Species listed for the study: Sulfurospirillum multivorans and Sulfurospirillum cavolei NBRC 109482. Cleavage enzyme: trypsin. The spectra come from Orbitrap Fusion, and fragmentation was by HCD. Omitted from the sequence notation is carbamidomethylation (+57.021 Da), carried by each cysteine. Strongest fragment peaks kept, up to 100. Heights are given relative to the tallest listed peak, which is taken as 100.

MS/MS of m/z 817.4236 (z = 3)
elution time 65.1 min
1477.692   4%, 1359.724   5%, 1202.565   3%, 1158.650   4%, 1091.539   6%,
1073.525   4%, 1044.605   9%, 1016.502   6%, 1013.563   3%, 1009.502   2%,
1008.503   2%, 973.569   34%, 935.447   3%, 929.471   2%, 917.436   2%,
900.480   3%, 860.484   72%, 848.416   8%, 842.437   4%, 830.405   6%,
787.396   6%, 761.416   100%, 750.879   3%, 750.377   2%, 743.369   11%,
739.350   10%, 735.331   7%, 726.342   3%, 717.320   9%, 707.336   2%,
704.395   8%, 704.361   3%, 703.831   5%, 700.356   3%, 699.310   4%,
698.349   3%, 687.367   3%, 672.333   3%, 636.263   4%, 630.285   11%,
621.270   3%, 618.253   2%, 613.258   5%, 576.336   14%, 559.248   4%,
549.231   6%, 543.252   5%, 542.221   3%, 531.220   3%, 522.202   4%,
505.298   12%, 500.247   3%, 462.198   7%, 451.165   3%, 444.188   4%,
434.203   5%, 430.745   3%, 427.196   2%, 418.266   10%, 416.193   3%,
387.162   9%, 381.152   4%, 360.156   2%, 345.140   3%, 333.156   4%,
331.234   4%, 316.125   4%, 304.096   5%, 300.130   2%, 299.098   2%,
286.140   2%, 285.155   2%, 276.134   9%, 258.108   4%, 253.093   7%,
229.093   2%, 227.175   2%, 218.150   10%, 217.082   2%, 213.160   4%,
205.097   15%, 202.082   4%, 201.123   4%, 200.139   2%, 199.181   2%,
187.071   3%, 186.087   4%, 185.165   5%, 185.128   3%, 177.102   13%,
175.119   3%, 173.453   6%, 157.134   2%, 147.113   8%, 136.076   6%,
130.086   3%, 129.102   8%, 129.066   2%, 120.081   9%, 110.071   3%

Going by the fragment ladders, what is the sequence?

At charge 3+, a precursor m/z of 817.4236 gives a neutral mass of 2449.249 Da.

y ladder (C-terminus first), start = water + proton (19.018):
y1 147.113: +128.095 = K
y2 218.150: +71.037 = A
y3 331.234: +113.084 = L/I
y4 418.266: +87.032 = S
y5 505.298: +87.032 = S
y6 576.336: +71.038 = A
y7 704.395: +128.059 = Q
y8 761.416: +57.021 = G
y9 860.484: +99.068 = V
y10 973.569: +113.085 = L/I
y11 1044.605: +71.036 = A
y12 1158.650: +114.045 = N
y14 1359.724: +201.074 = a gap (could be N + S, in either order)
From the final y ion to the whole peptide (MH+): 1090.53 = residues left unassigned

b ladder, read from the N-terminal end, beginning with a proton (1.007):
b2 205.097: +204.090 = a gap (could be F + G, in either order)
b3 276.134: +71.037 = A
b4 333.156: +57.022 = G
b5 462.198: +129.042 = E
b6 549.231: +87.033 = S
b7 636.263: +87.032 = S
b8 735.331: +99.068 = V
b9 848.416: +113.085 = L/I
b10 935.447: +87.031 = S
b ion 1091.539: +156.092 = a gap (could be R, or G + V, in either order)
b ion 1477.692: +386.153 = residues left unassigned

Together the steps give (204.090 Da)AGESSVLS(156.092 Da)(201.074 Da)NALVGQASSLAK, with each open stretch written as its mass. Leu and Ile weigh the same, so both are written L.

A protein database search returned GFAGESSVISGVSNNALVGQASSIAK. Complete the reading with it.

GF accounts for the 204.090 gap (calc. 204.090).
GV accounts for the 156.092 gap (calc. 156.090).
SN accounts for the 201.074 gap (calc. 201.075).
Its calculated mass is 2449.245 Da, and the precursor gives 2449.249.

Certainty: high
Peak labels: y8 761.416 | y9 860.484 | y10 973.569 | b2 205.097 | y6 576.336 | a2 177.102 | y5 505.298 | y4 418.266 | y2 218.150 | imm(F) 120.081 | int(SNNA) 387.162 | y11 1044.605 | b3 276.134 | b8-H2O 717.320 | y7 704.395 | b9 848.416 | y1-H2O 129.102 | y1 147.113 | b8 735.331 | b5 462.198 | b9-H2O 830.405 | b12 1091.539 | b6 549.231 | int(VI-CO) 185.165 | a5 434.203 | y14 1359.724 | int(AGE) 258.108 | int(SNN) 316.125 | y2-NH3 201.123 | b4 333.156 | b16 1477.692 | y12 1158.650 | int(SN) 202.082 | b12-H2O 1073.525 | b5-H2O 444.188 | y3 331.234 | int(NA) 186.087 | int(VI) 213.160 | b7 636.263 | b10 935.447 | b6-H2O 531.220 | y1-NH3 130.086 | int(AGES) 345.140 | int(AL) 185.128 | y9++ 430.745 | int(GE) 187.071 | y7-NH3 687.367 | int(NNA) 300.130 | b7-H2O 618.253 | int(AL-CO) 157.134 | y2-H2O 200.139 | b10-H2O 917.436 | a8 707.336 | int(ES) 217.082 | int(NN) 229.093 | int(AG) 129.066 | int(VGQ) 285.155